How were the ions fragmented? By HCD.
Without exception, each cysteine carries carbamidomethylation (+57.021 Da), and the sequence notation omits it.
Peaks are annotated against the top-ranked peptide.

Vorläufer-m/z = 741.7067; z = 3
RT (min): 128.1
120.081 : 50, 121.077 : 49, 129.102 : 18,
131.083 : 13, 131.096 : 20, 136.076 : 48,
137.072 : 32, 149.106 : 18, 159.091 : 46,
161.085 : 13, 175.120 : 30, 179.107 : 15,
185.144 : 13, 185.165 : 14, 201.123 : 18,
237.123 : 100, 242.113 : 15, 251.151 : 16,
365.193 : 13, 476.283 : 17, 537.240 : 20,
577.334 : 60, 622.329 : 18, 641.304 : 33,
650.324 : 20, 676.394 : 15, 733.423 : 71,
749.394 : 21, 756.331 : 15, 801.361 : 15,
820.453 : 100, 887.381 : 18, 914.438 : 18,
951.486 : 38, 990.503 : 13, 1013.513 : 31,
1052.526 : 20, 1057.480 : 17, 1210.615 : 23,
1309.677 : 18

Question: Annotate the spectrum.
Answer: 175.120 [y1]; 476.283 [y4]; 577.334 [y5]; 676.394 [y6]; 733.423 [y7]; 820.453 [y8]; 951.486 [y9]; 1052.526 [y10]; 1210.615 [y12]; 1309.677 [y13]; 801.361 [b7]; 914.438 [b8]; 1013.513 [b9]; 237.123 [a2]; 201.123 [int VT]; 251.151 [int HL]; 365.193 [int LNH]; 136.076 [Imm-Y]

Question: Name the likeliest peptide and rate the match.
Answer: {"TYGDLNHLVSATMSGVTTSLR": 0.99}

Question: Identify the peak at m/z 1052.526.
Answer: m/z 1052.526 represents y10, namely the last 10 residues (TMSGVTTSLR), charge 1+.

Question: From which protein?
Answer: Tubulin beta-3 chain (TUBB3, Q13509), residues 221 to 241; it is shared, with other genes numbering 1.